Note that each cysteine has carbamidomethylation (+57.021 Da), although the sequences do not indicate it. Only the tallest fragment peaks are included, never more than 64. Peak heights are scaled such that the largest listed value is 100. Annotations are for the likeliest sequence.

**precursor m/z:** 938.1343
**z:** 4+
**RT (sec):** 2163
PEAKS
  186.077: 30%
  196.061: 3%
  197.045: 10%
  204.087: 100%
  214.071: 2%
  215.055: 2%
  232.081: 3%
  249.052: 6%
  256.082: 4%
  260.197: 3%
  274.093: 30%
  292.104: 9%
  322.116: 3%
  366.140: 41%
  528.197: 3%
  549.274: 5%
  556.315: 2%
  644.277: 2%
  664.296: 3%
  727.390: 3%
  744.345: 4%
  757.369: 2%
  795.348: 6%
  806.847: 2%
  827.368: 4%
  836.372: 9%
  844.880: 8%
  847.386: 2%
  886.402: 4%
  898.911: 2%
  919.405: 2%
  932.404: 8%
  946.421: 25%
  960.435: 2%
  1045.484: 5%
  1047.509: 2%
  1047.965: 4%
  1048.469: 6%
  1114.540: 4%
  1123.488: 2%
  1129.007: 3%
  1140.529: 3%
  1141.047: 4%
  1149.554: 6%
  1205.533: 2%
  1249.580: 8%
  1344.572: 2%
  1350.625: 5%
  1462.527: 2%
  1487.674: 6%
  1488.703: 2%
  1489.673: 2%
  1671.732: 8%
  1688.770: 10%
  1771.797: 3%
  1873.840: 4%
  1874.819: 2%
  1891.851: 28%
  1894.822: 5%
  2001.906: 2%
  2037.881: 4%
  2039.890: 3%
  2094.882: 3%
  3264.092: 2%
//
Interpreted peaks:
260.197 y2 +IK
549.274 y4 +CE
664.296 y5 +D
795.348 y6 +M
932.404 y7 +H
1045.484 y8 +L
1249.580 y10 +GF
1350.625 y11 +T
1487.674 y12 +H
744.345 y12^2+
644.277 b6
757.369 b7 +L
322.116 b3-17
186.077 oxonium HexNAc-H2O
204.087 oxonium HexNAc
274.093 oxonium NeuAc-H2O
292.104 oxonium NeuAc
366.140 oxonium HexHexNAc
528.197 oxonium Hex2HexNAc
844.880 Y0^2+
946.421 Y1^2+
1047.965 Y2^2+
1129.007 Y3^2+
1688.770 Y0
1891.851 Y1
2037.881 Y1+Fuc
2094.882 Y2
1048.469 Y2^2+ iso1
Proposed peptides: {"SN(+2059.73)HTGFLHMDCEIK at M+1": "90%"}
Calculated mass: 3747.4796 Da
Species: Homo sapiens
Precursor neutral mass: 3748.508 Da (M+1 peak)
Order not fixed by the main ion series: S1-N2, G5-F6, C11-E12, I13-K14

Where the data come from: This sample is of Homo sapiens origin. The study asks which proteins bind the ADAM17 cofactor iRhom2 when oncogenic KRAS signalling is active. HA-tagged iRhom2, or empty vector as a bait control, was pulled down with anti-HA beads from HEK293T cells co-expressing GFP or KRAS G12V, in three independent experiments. Sample conditions: material: cells (anti-HA immunoprecipitate); genotype: HA-iRhom2 wild type; treatment: KRAS G12V expression; medium: DMEM high glucose with 10% FBS; extract: anti-HA pull-down, on-bead tryptic digest. The protein sample was treated with trypsin for digestion. Instrument: Q Exactive; fragmentation: HCD.